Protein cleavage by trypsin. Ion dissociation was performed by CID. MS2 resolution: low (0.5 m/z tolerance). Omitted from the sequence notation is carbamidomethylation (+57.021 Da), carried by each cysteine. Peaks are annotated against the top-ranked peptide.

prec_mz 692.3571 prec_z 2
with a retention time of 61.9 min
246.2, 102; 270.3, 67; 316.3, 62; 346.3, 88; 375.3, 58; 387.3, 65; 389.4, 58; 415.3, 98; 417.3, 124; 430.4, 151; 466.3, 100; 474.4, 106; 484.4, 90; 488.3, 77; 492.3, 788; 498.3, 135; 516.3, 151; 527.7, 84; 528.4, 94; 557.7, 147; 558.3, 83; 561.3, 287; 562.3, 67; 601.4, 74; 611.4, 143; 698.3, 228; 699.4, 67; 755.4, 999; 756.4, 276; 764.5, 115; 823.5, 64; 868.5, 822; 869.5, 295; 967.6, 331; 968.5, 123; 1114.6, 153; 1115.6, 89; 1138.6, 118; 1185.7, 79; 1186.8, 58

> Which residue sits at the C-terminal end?
R = arginine.

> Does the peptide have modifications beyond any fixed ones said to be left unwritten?
No, none to report.

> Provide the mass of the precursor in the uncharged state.
With 1.00728 as the proton mass, (m/z − 1.00728) × 2 = 1382.700 Da.

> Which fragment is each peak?
246.2 (y2) | 375.3 (y3) | 561.3 (y5) | 698.3 (y6) | 755.4 (y7) | 868.5 (y8) | 967.6 (y9) | 484.4 (y9++) | 1114.6 (y10) | 557.7 (y10++) | 1185.7 (y11) | 270.3 (b3) | 417.3 (b4) | 516.3 (b5) | 823.5 (b8) | 1138.6 (b11) | 498.3 (b5-H2O) | 611.4 (b6-H2O) | 389.4 (a4) | 488.3 (a5) | 601.4 (a6) | 562.3 (y5 M+1) | 699.4 (y6 M+1) | 756.4 (y7 M+1) | 869.5 (y8 M+1) | 968.5 (y9 M+1) | 1115.6 (y10 M+1) | 1186.8 (y11 M+1)

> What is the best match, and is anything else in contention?
TPAFVIGHGEEAR
Certainty: high

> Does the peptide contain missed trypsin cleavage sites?
No site was missed.

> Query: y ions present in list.
y2, y3, y5, y6, y7, y8, y9, y10 and y11.